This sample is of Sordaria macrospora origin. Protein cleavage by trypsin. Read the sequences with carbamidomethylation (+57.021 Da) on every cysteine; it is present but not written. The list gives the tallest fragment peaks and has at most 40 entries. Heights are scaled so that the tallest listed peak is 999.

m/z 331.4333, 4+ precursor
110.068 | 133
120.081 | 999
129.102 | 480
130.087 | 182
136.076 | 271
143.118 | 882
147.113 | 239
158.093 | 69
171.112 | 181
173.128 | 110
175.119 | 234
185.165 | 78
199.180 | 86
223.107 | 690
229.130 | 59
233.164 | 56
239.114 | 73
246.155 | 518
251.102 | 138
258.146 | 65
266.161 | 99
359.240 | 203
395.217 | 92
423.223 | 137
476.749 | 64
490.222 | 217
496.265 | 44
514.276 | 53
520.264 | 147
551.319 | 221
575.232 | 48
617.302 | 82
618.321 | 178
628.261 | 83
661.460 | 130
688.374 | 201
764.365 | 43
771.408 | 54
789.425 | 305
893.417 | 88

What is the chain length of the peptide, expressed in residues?
The peptide is 11 residues long.

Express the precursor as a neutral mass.
1321.704 Da, i.e. (m/z − 1.00728) × 4.

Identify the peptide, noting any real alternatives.
AVLSYTHKFEK, probability 0.99

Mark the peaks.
{"147.11": "y1", "423.22": "y3", "551.32": "y4", "688.37": "y5", "789.43": "y6", "395.22": "y6++", "476.75": "y7++", "520.26": "y8++", "171.11": "b2", "129.10": "y1-H2O", "130.09": "y1-NH3", "258.15": "y2-H2O", "771.41": "y6-H2O", "143.12": "a2", "223.11": "internal-SY-CO", "239.11": "internal-TH", "251.10": "internal-SY", "266.16": "internal-HK", "514.28": "internal-THKF", "120.08": "F immonium", "136.08": "Y immonium"}